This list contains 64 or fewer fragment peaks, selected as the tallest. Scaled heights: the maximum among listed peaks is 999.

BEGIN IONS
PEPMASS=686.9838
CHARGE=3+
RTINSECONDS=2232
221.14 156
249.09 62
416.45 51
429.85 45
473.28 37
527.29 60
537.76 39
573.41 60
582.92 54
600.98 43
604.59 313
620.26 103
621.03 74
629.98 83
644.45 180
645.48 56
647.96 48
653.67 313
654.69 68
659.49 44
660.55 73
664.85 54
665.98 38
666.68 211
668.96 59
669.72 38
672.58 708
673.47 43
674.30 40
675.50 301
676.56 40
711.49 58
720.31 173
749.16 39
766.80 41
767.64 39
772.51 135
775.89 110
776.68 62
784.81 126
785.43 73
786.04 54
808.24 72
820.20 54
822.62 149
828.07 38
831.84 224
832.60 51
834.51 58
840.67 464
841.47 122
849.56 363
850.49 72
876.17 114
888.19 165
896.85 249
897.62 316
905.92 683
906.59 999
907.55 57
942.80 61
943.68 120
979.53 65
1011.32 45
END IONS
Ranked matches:
- TFIEEAEGSVGELNELQR with a calcium ion in place of two protons (+37.947 Da) (unlocalised) (high, 90%)
From protein: carboxypeptidase Taq (Tb11.02.0100, Q386R0)
Position in protein: 62-79
Taxon: Trypanosoma brucei
Observed mass: 2057.930 Da
Annotated peaks: a2 at 221.14, b2 at 249.09, y3 at 416.45, b4-H2O at 473.28, y4-H2O at 527.29, b5 at 620.26, b12++ at 644.45, y5 at 659.49, y13++ at 720.31, y6 at 772.51, y14-H2O++ at 775.89, y14++ at 784.81, b15++ at 822.62, y15++ at 849.56, y16-H2O++ at 896.85, y16++ at 905.92, y17++ at 979.53

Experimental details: Organism: Trypanosoma brucei. Cell lysate passed over TbUMSBP2 affinity column; high-salt eluates separated by SDS-PAGE, bands excised and trypsin-digested; peptides analysed by LC-MS/MS on LTQ Orbitrap. Sample conditions: material: cell lysate; treatment: affinity pull-down with TbUMSBP2 bait; extract: high-salt eluate, SDS-PAGE gel band, tryptic digest. Cleavage enzyme: trypsin. Acquisition details: instrument LTQ Orbitrap, fragmentation CID. The fragment scans are low resolution (about ±0.5 m/z).